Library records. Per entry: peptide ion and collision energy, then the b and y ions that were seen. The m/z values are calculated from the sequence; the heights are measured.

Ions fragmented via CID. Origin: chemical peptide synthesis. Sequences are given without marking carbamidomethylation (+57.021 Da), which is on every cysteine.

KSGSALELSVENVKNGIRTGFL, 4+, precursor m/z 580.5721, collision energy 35
730.062[100%] <b21^3>
731.062[99%] <y21^3>
767.423[46%] <y14^2>
674.373[42%] <y12^2>
723.907[34%] <y13^2>
544.309[30%] <b6>
549.646[19%] <y15^3>
673.352[18%] <b7>
823.965[15%] <y15^2>
681.039[14%] <b20^3>
511.951[10%] <y14^3>
437.237[9%] <b9^2>
437.239[9%] <y4>
807.428[9%] <b16^2>
609.851[8%] <y11^2>
593.341[7%] <y5>
393.721[7%] <b8^2>
538.621[7%] <b16^3>
503.296[6%] <y9^2>
786.436[5%] <b8>
721.896[4%] <b14^2>
482.940[4%] <y13^3>
888.486[4%] <y16^2>
431.225[4%] <b5>
551.293[4%] <b11^2>
877.489[4%] <y8>
337.179[3%] <b7^2>
439.248[3%] <y8^2>
706.425[3%] <y6>
662.032[3%] <b19^3>
778.918[2%] <b15^2>
552.830[2%] <y10^2>
873.468[2%] <b9>
657.849[2%] <b13^2>
279.170[2%] <y2>
630.355[2%] <y17^3>
763.446[1%] <y7>
683.044[1%] <y19^3>
272.658[1%] <b6^2>
972.536[1%] <b10>
608.314[1%] <b12^2>
216.116[1%] <b5^2>
216.134[1%] <b2>
592.660[1%] <y16^3>
360.188[1%] <b4>
382.227[1%] <y7^2>
273.156[1%] <b3>
335.866[1%] <y9^3>
336.192[1%] <y3>
945.028[1%] <y17^2>
297.174[1%] <y5^2>
1005.584[1%] <y9>
1021.055[1%] <b20^2>
1218.695[1%] <y11>
980.547[1%] <y18^2>
1314.690[1%] <b13>
1052.573[1%] <y20^2>
992.545[1%] <b19^2>
576.316[1%] <b17^3>

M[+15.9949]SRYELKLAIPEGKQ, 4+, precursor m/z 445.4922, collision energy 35
279.648[100%] <y5^2>
398.687[71%] <b6^2>
611.337[70%] <b10^2>
558.288[32%] <y5>
554.795[16%] <b9^2>
332.193[11%] <y3>
796.366[9%] <b6>
461.235[8%] <y4>
428.250[4%] <y8^2>
544.642[3%] <y14^3>
544.964[3%] <b14^3>
683.282[2%] <b5>
342.145[2%] <b5^2>
366.229[1%] <y10^3>
548.840[1%] <y10^2>
147.076[1%] <y1>
519.276[1%] <b8^2>
391.176[1%] <b3>
463.598[1%] <y12^3>
370.199[1%] <b9^3>
336.190[1%] <y6^2>
492.298[1%] <y9^2>
371.708[1%] <y7^2>
275.171[1%] <y2>
515.631[1%] <y13^3>
724.384[1%] <b12^2>
924.461[1%] <b7>
502.266[1%] <b13^3>
328.534[1%] <y9^3>
235.075[1%] <b2>
659.863[1%] <b11^2>
231.121[1%] <y4^2>
752.895[1%] <b13^2>
196.092[1%] <b3^2>
694.893[1%] <y12^2>
671.372[1%] <y6>
308.825[1%] <b7^3>
1037.545[1%] <b8>
742.409[1%] <y7>
772.943[1%] <y13^2>
138.089[1%] <y2^2>
855.493[1%] <y8>
1108.582[1%] <b9>
816.459[1%] <y14^2>
816.943[1%] <b14^2>

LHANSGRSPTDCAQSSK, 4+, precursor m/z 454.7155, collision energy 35
432.863[100%] <b12^3>
520.273[95%] <y5>
449.235[74%] <y4>
321.177[71%] <y3>
340.655[70%] <y6^2>
568.776[66%] <b11^2>
648.791[64%] <b12^2>
431.867[58%] <y12^3>
379.520[46%] <b11^3>
511.262[44%] <b10^2>
680.303[30%] <y6>
398.169[27%] <y7^2>
684.310[23%] <b13^2>
528.239[15%] <b15^3>
522.571[15%] <y15^3>
260.640[13%] <y5^2>
322.187[11%] <b3>
412.212[11%] <b8^2>
225.121[10%] <y4^2>
448.693[9%] <y8^2>
234.145[8%] <y2>
795.330[8%] <y7>
368.696[7%] <b7^2>
251.150[7%] <b2>
436.230[6%] <b4>
523.262[5%] <b5>
147.113[3%] <y1>
307.495[3%] <b9^3>
568.257[3%] <y16^3>
748.339[2%] <b14^2>
557.250[2%] <b16^3>
290.646[2%] <b6^2>
456.542[1%] <b13^3>
262.135[1%] <b5^2>
540.735[1%] <y10^2>
460.738[1%] <b9^2>
460.877[1%] <y13^3>
618.786[1%] <y11^2>
498.892[1%] <y14^3>
736.385[1%] <b7>
647.296[1%] <y12^2>
497.219[1%] <y9^2>
161.597[1%] <b3^2>
823.417[1%] <b8>
791.855[1%] <b15^2>

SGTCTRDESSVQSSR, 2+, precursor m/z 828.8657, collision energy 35
750.374[100%] <y7>
879.417[83%] <y8>
778.315[76%] <b7>
907.357[63%] <b8>
994.389[48%] <b9>
994.444[48%] <y9>
663.288[41%] <b6>
663.342[41%] <y6>
706.315[31%] <y12^2>
575.776[26%] <y10^2>
576.310[26%] <y5>
1308.548[21%] <b12>
1482.613[18%] <b14>
477.242[17%] <y4>
1180.490[17%] <b11>
785.350[9%] <y14^2>
349.183[7%] <y3>
262.151[7%] <y2>
1081.422[7%] <b10>
1395.580[4%] <b13>
654.778[4%] <b12^2>
626.300[4%] <y11^2>
440.212[3%] <y8^2>
541.214[2%] <b10^2>
1411.623[2%] <y12>
507.187[1%] <b5>

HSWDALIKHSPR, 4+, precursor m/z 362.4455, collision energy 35
307.859[100%] <y8^3>
526.204[64%] <b4>
425.767[45%] <y7^2>
369.224[29%] <y6^2>
461.285[28%] <y8^2>
597.242[26%] <b5>
496.263[24%] <y4>
284.180[14%] <y7^3>
272.172[13%] <y2>
312.682[11%] <y5^2>
180.106[8%] <y3^2>
248.635[8%] <y4^2>
225.098[5%] <b2>
518.799[5%] <y9^2>
175.119[5%] <y1>
437.239[5%] <y11^3>
392.537[5%] <b10^3>
263.606[5%] <b4^2>
544.785[4%] <b9^2>
299.124[3%] <b5^2>
246.485[3%] <y6^3>
411.178[2%] <b3>
624.358[2%] <y5>
408.228[2%] <y10^3>
710.326[2%] <b6>
136.589[1%] <y2^2>
412.208[1%] <b7^2>
206.092[1%] <b3^2>
424.888[1%] <b11^3>
359.204[1%] <y3>
588.301[1%] <b10^2>
823.410[1%] <b7>
476.256[1%] <b8^2>
951.505[1%] <b8>
737.442[1%] <y6>
363.526[1%] <b9^3>
166.092[1%] <y4^3>
655.354[1%] <y11^2>
850.526[1%] <y7>
113.053[1%] <b2^2>

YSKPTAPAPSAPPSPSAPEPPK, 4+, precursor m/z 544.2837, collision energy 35
671.021[100%] <y21^3>
411.721[76%] <y8^2>
676.846[47%] <b14^2>
567.314[47%] <y5>
679.851[38%] <y14^2>
408.716[32%] <b8^2>
503.764[28%] <y10^2>
816.425[23%] <b8>
804.407[20%] <b17^2>
552.290[18%] <y11^2>
284.160[15%] <y5^2>
822.436[13%] <y8>
341.218[12%] <y3>
500.759[12%] <b10^2>
470.261[10%] <y4>
768.888[9%] <b16^2>
725.372[9%] <b15^2>
725.383[9%] <y7>
476.250[8%] <b4>
799.415[7%] <y17^2>
648.335[6%] <b6>
638.351[6%] <y6>
244.166[6%] <y2>
457.243[6%] <b9^2>
584.803[5%] <b12^2>
745.388[5%] <b7>
1006.520[4%] <y10>
289.153[4%] <b5^2>
587.809[3%] <y12^2>
319.679[3%] <y6^2>
633.330[3%] <b13^2>
898.465[3%] <y19^2>
909.468[2%] <y9>
363.195[2%] <y7^2>
631.325[2%] <y13^2>
715.370[2%] <y15^2>
324.671[2%] <b6^2>
373.198[2%] <b7^2>
577.298[1%] <b5>
379.198[1%] <b3>
251.103[1%] <b2>
171.113[1%] <y3^2>
1071.547[1%] <b11>
913.478[1%] <b9>
190.102[1%] <b3^2>
962.512[1%] <y20^2>
1000.510[1%] <b10>
852.933[1%] <b18^2>

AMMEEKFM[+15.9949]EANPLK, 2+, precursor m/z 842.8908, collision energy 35
713.296[100%] <b12^2>
965.476[82%] <y8>
741.852[61%] <y12^2>
1328.532[53%] <b11>
357.250[48%] <y3>
1093.571[43%] <y9>
818.408[34%] <y7>
542.330[33%] <y5>
1222.614[32%] <y10>
671.372[27%] <y6>
867.374[25%] <b7>
471.293[23%] <y4>
1214.489[23%] <b10>
1143.452[22%] <b9>
592.211[21%] <b5>
1014.409[14%] <b8>
807.372[14%] <y13^2>
720.305[12%] <b6>
1538.669[12%] <b13>
664.770[12%] <b11^2>
676.332[11%] <y11^2>
1351.656[11%] <y11>
611.810[10%] <y10^2>
463.168[9%] <b4>
547.289[9%] <y9^2>
1482.697[6%] <y12>
1425.585[6%] <b12>
769.838[5%] <b13^2>
334.125[4%] <b3>
607.748[4%] <b10^2>
260.197[2%] <y2>
572.230[2%] <b9^2>
483.242[2%] <y8^2>
507.708[2%] <b8^2>
434.191[1%] <b7^2>
409.707[1%] <y7^2>
1613.737[1%] <y13>

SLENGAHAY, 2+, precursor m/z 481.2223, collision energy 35
761.321[100%] <y7>
201.123[37%] <b2>
632.279[34%] <y6>
518.236[14%] <y5>
390.177[13%] <y3>
381.164[11%] <y7^2>
330.166[10%] <b3>
182.081[9%] <y1>
444.209[8%] <b4>
780.363[7%] <b8>
461.214[6%] <y4>
437.706[4%] <y8^2>
572.267[3%] <b6>
709.326[3%] <b7>
253.118[3%] <y2>
501.230[2%] <b5>
231.111[2%] <y4^2>
316.643[1%] <y6^2>
355.167[1%] <b7^2>
874.405[1%] <y8>

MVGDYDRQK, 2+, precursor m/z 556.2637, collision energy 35
881.411[100%] <y7>
441.209[79%] <y7^2>
490.743[48%] <y8^2>
709.363[42%] <y5>
431.272[41%] <y3>
681.255[21%] <b6>
231.116[18%] <b2>
403.165[17%] <b4>
965.415[17%] <b8>
355.185[13%] <y5^2>
824.390[10%] <y6>
980.480[8%] <y8>
837.356[7%] <b7>
483.211[7%] <b8^2>
412.698[4%] <y6^2>
288.138[4%] <b3>
275.171[3%] <y2>
419.182[2%] <b7^2>
566.228[1%] <b5>

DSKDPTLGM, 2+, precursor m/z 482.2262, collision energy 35
757.373[100%] <b7>
207.080[59%] <y2>
381.197[55%] <y7^2>
761.386[47%] <y7>
814.394[46%] <b8>
407.701[36%] <b8^2>
633.291[34%] <y6>
446.188[29%] <b4>
644.289[23%] <b6>
518.264[22%] <y5>
320.164[20%] <y3>
150.058[18%] <y1>
203.066[16%] <b2>
424.713[15%] <y8^2>
421.212[10%] <y4>
331.161[7%] <b3>
379.190[4%] <b7^2>
543.241[3%] <b5>
848.418[2%] <y8>
272.124[1%] <b5^2>